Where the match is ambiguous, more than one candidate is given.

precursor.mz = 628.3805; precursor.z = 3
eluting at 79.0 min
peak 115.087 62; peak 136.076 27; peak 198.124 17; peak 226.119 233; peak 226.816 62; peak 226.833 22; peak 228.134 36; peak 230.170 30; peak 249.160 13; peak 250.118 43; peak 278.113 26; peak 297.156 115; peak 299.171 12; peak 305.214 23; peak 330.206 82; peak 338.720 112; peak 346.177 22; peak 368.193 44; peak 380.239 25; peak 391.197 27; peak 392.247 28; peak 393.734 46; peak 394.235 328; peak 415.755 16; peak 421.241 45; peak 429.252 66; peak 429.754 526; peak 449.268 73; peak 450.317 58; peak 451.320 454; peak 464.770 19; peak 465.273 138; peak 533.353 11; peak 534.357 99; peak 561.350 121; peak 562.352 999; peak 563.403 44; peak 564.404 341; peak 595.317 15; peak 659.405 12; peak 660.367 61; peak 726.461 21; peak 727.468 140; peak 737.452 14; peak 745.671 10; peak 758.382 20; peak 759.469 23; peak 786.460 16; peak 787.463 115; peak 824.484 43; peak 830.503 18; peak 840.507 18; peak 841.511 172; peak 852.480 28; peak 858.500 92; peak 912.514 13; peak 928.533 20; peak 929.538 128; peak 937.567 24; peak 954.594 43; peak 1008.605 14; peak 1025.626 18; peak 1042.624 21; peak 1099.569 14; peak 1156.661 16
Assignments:
- y1, 451.320
- y2, 564.404
- y3, 727.468
- y4, 841.511
- y5, 954.594
- y6, 1025.626
- b1, 392.247
- b2, 449.268
- b3, 562.352
- b4, 659.405
- b5, 787.463
- b6, 858.500
- b7, 929.538
- b8, 1042.624
- b9, 1156.661
- y4-17, 824.484
- y5-17, 937.567
- y6-17, 1008.605
- b7-17, 912.514
- a3, 534.357
- a5, 759.469
- a6, 830.503
- int. PQ-28, 198.124
- int. PQ, 226.119
- int. LN, 228.134
- int. NY-28, 250.118
- int. NY, 278.113
- int. PQA, 297.156
- int. ALN, 299.171
- int. PQAA, 368.193
- int. LNY, 391.197
- int. PQAALN, 595.317
- immonium Y, 136.076
- tag ion, 305.214
Assignment: [TMTpro]-SGLPQAALNYIK[TMTpro]
Conf.: near certain
Precursor mass error: +1.2 ppm; Matched intensity: 63%; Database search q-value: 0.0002; Order not shown by the fragments: none

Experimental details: Peptides were generated by digestion with trypsin. Instrument | Orbitrap Fusion Lumos.